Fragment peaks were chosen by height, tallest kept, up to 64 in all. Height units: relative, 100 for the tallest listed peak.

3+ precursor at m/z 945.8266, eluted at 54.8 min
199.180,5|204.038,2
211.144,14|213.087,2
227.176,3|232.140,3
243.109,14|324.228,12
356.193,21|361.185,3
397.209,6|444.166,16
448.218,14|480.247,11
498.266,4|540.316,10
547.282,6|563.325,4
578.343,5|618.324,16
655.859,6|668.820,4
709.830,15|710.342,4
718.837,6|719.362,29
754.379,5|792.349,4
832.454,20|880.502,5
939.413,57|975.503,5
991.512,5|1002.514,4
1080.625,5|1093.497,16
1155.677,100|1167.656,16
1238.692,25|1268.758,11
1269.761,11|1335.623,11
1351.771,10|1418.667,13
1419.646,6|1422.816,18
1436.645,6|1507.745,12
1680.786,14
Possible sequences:
#1 C[+39.9949]GSRPPPGFPGLETMLPLLLTAVSEGR	fair
Observed mass: 2834.458 Da
Fragment annotation: internal LL-CO (199.180), internal LP (211.144), internal LL (227.176), y2 (232.140), internal LPL (324.228), y3 (361.185), internal PGLE (397.209), b4 (444.166), y4 (448.218), y5 (547.282), y11++ (578.343), y6 (618.324), b14-H2O++ (709.830), b14++ (718.837), y7 (719.362), b8 (792.349), y8 (832.454), b9 (939.413), b19++ (1002.514), b11 (1093.497), y11 (1155.677), y12 (1268.758), y12 isotope (1269.761), b13 (1335.623), b14-H2O (1418.667), b14-NH3 (1419.646), b14 (1436.645), b16 (1680.786)

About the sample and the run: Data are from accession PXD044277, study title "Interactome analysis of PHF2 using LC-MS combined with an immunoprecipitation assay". In terms of species, the sample is from Homo sapiens. Sample details: strain: HepG2; material: cells; genotype: overexpression of Flag/SBP-tagged PHF2; extract: streptavidin affinity pull-down; treatment: bait: Flag/SBP-PHF2. Proteolytic enzyme: trypsin. For these measurements the instrument was Q Exactive and fragmentation was done by HCD.